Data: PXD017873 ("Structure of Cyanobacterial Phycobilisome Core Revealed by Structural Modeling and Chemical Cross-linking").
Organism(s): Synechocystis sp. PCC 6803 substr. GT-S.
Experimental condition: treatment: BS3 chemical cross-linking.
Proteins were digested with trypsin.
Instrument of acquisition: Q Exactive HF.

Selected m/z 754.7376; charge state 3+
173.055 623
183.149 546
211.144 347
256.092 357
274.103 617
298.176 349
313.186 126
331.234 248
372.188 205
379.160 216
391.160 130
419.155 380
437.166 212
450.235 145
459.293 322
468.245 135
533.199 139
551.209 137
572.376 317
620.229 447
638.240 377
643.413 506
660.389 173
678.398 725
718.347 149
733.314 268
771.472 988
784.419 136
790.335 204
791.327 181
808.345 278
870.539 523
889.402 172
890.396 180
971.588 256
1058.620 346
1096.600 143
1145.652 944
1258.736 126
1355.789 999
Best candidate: [Carbamyl]-ETYNSLGVPISSTVQAIQAIK
How sure: strong
Lower-ranked matches: none
Mods: carbamylation on the N-terminus; Elemental formula: C99H164N26O34; Theoretical neutral mass: 2261.1903 Da; Cleavages seen: 17 of 20; Species: Synechocystis sp.; Measured neutral mass: 2261.191 Da; Order taken from the database: L6-G7, A19-K21
Fragment annotation:
b1	173.055
internal PI-28	183.149
internal PI	211.144
b2-18	256.092
b2	274.103
internal PIS	298.176
internal QAI	313.186
y3	331.234
internal NSLG	372.188
internal TYN	379.160
b3-18	419.155
b3	437.166
y4	459.293
b4-18	533.199
b4	551.209
y5	572.376
b5-18	620.229
b5	638.240
y6	643.413
y13^2+	678.398
b6-18	733.314
y7	771.472
b7-18	790.335
b7-17	791.327
b7	808.345
y8	870.539
b8-18	889.402
b8-17	890.396
y9	971.588
y10	1058.620
y11	1145.652
y12	1258.736
y13	1355.789